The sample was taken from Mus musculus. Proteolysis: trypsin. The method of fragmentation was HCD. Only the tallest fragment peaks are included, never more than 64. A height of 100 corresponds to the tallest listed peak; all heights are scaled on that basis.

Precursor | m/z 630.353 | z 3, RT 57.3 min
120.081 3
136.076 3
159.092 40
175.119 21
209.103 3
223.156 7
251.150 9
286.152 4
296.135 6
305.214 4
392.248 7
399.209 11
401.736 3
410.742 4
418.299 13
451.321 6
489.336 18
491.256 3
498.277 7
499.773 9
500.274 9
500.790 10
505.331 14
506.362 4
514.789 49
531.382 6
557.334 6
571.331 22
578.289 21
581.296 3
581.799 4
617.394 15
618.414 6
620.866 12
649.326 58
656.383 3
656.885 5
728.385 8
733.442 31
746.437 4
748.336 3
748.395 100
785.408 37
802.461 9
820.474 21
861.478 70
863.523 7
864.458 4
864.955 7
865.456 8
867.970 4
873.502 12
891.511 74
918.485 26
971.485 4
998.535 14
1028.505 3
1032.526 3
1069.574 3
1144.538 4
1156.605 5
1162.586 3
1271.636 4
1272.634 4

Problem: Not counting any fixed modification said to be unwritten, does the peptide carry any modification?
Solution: The answer is yes: a TMTpro tag on the N-terminus.

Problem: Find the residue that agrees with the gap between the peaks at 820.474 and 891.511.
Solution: The step is 71.037; alanine (A) has residue mass 71.037 and matches it.

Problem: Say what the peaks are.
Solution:
748.40	y7
891.51	b6
861.48	y8
649.33	y6
514.79	b7++
733.44	b4
571.33	b8++
820.47	b5
578.29	y5
175.12	y1
505.33	b2
998.54	y9
620.87	b9++
873.50	b6-H2O
251.15	int. HL
500.27	y9++ 13C
802.46	b5-H2O
499.77	y9++
223.16	int. HL-CO
392.25	b1
296.14	int. SAH
618.41	b3
1156.61	y11
656.89	b10++ 13C
1272.63	y12 13C
305.21	whole tag
1271.64	y12
286.15	y2-NH3
491.26	y4
1069.57	y10
656.38	b10++
209.10	int. AH

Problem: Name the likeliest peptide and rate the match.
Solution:
* (+304.21)-SLLDSAHLVASSTQR, probability 0.99

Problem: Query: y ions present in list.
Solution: y1, y4, y5, y6, y7, y8, y9, y10, y11 and y12.

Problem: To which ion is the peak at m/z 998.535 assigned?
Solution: For m/z 998.535, the assignment is y9: the last 9 residues (HLVASSTQR), charge 1+.

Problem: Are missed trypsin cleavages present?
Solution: No missed cleavages.

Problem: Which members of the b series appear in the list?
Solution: b1, b2, b3, b4, b5, b6, b7, b8, b9 and b10.